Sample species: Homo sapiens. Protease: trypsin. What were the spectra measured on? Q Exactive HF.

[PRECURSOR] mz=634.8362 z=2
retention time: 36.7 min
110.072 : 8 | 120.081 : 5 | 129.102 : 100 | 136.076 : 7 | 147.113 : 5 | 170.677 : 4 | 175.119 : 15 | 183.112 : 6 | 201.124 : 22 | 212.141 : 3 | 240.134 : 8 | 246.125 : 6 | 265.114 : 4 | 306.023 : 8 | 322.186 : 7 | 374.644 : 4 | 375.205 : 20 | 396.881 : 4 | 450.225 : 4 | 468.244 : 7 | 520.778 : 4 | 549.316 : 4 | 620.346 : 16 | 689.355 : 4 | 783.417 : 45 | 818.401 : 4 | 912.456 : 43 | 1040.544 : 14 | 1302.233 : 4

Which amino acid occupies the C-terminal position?
R (arginine).

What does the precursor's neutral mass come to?
That works out to 1267.658 Da: (m/z − 1.00728) × 2.

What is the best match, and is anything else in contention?
EVKEYAQVFR
Reliability: 99%

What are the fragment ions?
120.081: immonium F
136.076: immonium Y
175.119: y1+
201.124: a2+
322.186: y2+
375.205: internal-QVF
468.244: b4-H2O+
520.778: y8++
549.316: y4+
620.346: y5+
783.417: y6+
912.456: y7+
1040.544: y8+

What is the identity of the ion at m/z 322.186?
The ion y2+ gives the peak at m/z 322.186; it corresponds to the last 2 residues (FR), charge 1+.

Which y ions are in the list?
y1, y2, y4, y5, y6, y7 and y8.

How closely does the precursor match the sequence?
The deviation from the calculated m/z of 634.8353 is +1.4 ppm.

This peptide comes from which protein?
Catenin alpha-1 (CTNNA1, P35221), residues 415 to 424 (not unique: other genes encoding it, 1).